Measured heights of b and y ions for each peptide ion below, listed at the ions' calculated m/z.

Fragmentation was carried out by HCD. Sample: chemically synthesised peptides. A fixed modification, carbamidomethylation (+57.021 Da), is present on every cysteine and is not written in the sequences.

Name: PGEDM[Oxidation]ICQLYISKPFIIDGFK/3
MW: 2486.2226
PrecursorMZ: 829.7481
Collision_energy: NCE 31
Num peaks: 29
147.113 13 y1+
155.081 7 b2+
284.124 9 b3+
294.181 4 y2+
351.203 23 y3+
399.151 17 b4+
466.230 14 y4+
468.763 7 y8++
532.811 5 y9++
546.186 9 b5+
576.327 4 y10++
579.314 10 y5+
632.869 5 y11++
659.271 18 b6+
692.398 4 y6+
714.400 7 y12++
819.301 11 b7+
839.466 7 y7+
914.987 5 y15++
936.519 100 y8+
947.360 30 b8+
971.529 6 y16++
1060.444 34 b9+
1064.614 8 y9+
1151.646 30 y10+
1223.507 20 b10+
1264.730 15 y11+
1336.591 8 b11+
1427.793 7 y12+

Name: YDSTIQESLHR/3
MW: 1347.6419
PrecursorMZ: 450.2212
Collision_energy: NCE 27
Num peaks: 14
175.119 40 y1+
279.098 38 b2+
312.178 31 y2+
385.201 21 y6++
425.262 17 y3+
441.743 43 y7++
467.177 13 b4+
492.267 16 y8++
512.294 41 y4+
535.783 69 y9++
593.297 56 y10++
641.337 94 y5+
769.395 100 y6+
882.479 28 y7+

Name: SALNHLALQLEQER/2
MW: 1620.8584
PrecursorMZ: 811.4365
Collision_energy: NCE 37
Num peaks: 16
159.076 11 b2+
175.119 29 y1+
272.160 8 b3+
386.203 3 b4+
432.220 13 y3+
523.262 21 b5+
561.263 7 y4+
636.346 10 b6+
674.347 16 y5+
707.383 7 b7+
802.405 17 y6+
915.489 34 y7+
986.527 100 y8+
1099.611 60 y9+
1236.670 18 y10+
1350.712 10 y11+

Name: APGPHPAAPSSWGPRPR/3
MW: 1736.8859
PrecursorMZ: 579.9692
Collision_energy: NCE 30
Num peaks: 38
169.097 5 b2+
175.119 2 y1+
226.119 1 b3+
263.166 1 y4++
272.172 2 y2+
279.145 1 b6++
291.677 1 y5++
314.664 1 b7++
323.171 1 b4+
350.182 1 b8++
384.717 1 y6++
398.709 1 b9++
428.233 1 y7++
442.225 2 b10++
460.230 10 b5+
471.749 1 y8++
485.741 1 b11++
520.275 6 y9++
555.794 5 y10++
557.283 1 b6+
582.347 2 y5+
591.312 7 y11++
628.320 1 b7+
639.839 100 y12++
699.357 3 b8+
708.368 6 y13++
733.868 1 b15++
756.895 6 y14++
768.426 1 y6+
782.394 1 b16++
785.405 15 y15++
833.932 1 y16++
883.442 1 b10+
970.474 1 b11+
1039.543 1 y9+
1110.580 1 y10+
1156.553 1 b12+
1278.670 1 y12+

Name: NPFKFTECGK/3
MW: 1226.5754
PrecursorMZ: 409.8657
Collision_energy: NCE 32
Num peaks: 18
147.113 37 y1+
182.586 3 y3++
204.134 39 y2+
212.103 2 b2+
247.107 1 y4++
297.631 3 y5++
359.171 1 b3+
364.165 100 y3+
371.165 1 y6++
435.213 35 y7++
487.266 1 b4+
493.208 48 y4+
508.747 14 y8++
557.273 6 y9++
594.255 45 y5+
741.324 58 y6+
869.419 14 y7+
1016.487 5 y8+

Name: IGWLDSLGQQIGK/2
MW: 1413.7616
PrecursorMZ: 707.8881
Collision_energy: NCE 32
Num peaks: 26
147.113 8 y1+
171.113 8 b2+
204.134 41 y2+
317.218 19 y3+
357.192 73 b3+
415.740 1 y8++
445.277 15 y4+
470.276 12 b4+
529.796 1 y10++
573.336 7 y5+
585.303 5 b5+
622.835 3 y11++
630.357 58 y6+
651.346 1 y12++
672.335 6 b6+
743.441 20 y7+
785.419 2 b7+
830.473 49 y8+
842.441 1 b8+
945.500 100 y9+
970.499 1 b9+
1058.584 51 y10+
1098.558 4 b10+
1211.642 1 b11+
1244.663 4 y11+
1301.685 17 y12+